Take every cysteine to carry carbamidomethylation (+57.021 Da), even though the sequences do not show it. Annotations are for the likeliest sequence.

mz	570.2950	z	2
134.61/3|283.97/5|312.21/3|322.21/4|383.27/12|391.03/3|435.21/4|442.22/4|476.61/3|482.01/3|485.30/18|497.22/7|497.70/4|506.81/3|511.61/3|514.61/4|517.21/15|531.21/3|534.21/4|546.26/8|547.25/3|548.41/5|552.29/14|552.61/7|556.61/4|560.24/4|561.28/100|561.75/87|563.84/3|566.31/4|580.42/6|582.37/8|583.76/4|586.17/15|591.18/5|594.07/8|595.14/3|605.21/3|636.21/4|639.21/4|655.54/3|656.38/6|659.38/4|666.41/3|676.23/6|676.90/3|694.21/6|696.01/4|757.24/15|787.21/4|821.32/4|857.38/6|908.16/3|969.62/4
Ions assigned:
- b4, 383.27
- y8 2+, 485.30
- b5, 546.26
- b5 isotope, 547.25
- parent-H2O 2+, 561.28
- y5, 594.07
- y5 isotope, 595.14
- y6, 757.24
- b7, 821.32
Suggested sequence: AVIVYCDSGR - high, 95%
Elemental formula: C48H78N14O16S | Calculated mass: 1138.5441 Da | Intensity explained: 36% | Backbone bonds with an ion: 4 of 9 | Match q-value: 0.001 | Protein: Rhodanese-like protein (dsmv_2008, S7TXS7) | Taxon: Desulfococcus multivorans | Neutral mass: 1138.575 Da | Order not fixed by the main ion series: A1-V2, I3-V4, C6-D7, S8-R10

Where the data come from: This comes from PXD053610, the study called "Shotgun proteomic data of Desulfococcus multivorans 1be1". The origin of the sample is Desulfococcus multivorans DSM 2059. Recorded for this sample: strain: 1be1 (DSM 2059); material: cells; extract: whole-cell lysate, tryptic digest (soluble proteins, shotgun). Protein digestion was performed with trypsin. The instrument in this experiment was Bruker Daltonics amaZon series. Expect fragment mass errors of up to 0.5 m/z.